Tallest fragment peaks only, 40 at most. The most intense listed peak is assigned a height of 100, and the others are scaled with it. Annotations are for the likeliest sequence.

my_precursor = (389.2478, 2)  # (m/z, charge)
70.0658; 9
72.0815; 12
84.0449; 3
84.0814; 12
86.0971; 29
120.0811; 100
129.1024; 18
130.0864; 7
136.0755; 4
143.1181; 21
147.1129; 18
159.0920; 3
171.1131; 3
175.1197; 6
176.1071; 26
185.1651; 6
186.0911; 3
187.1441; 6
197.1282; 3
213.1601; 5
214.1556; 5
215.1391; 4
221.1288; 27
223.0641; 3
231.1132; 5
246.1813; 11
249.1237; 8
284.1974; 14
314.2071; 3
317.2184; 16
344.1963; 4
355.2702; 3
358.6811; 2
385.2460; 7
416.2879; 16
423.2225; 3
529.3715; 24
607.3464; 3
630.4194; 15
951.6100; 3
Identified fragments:
- y1 +K, 147.11
- y2 +V, 246.18
- y3 +A, 317.22
- y4 +V, 416.29
- y5 +L, 529.37
- y6 +T, 630.42
- b2 +FT, 249.12
- y1-H2O, 129.10
- y1-NH3, 130.09
- b2-H2O, 231.11
- b3-H2O, 344.20
- a2, 221.13
- int. VA-CO, 143.12
- int. VA, 171.11
- int. LV-CO, 185.17
- int. TL-CO, 187.14
- int. TL-H2O, 197.13
- int. LV, 213.16
- int. TL, 215.14
- int. LVA, 284.20
- int. TLV, 314.21
- int. TLVA, 385.25
- immonium V, 72.08
- immonium K-NH3, 84.08
- immonium L/I, 86.10
- immonium F, 120.08
Rank 1: FTLVAVK
Posterior probability: 0.99
Elemental formula: C38H64N8O9
Calculated mass: 776.4796 Da
Precursor error: +1.8 ppm
Bonds covered: 6 of 6
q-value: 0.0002
Neutral mass: 776.481 Da
Termini: one end was not made by the enzyme
Residues whose order the peaks leave open: none

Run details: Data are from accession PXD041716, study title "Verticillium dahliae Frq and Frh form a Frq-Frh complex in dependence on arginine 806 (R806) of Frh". Material from Verticillium dahliae JR2 was analysed. The sample: strain: JR2; material: mycelium; medium: simulated xylem medium; time: 2 days; extract: GFP pull-down eluate. Enzymatic digestion was performed using trypsin. Instrument | Q Exactive HF. Charge deconvolution was applied to those fragments whose charge was readable.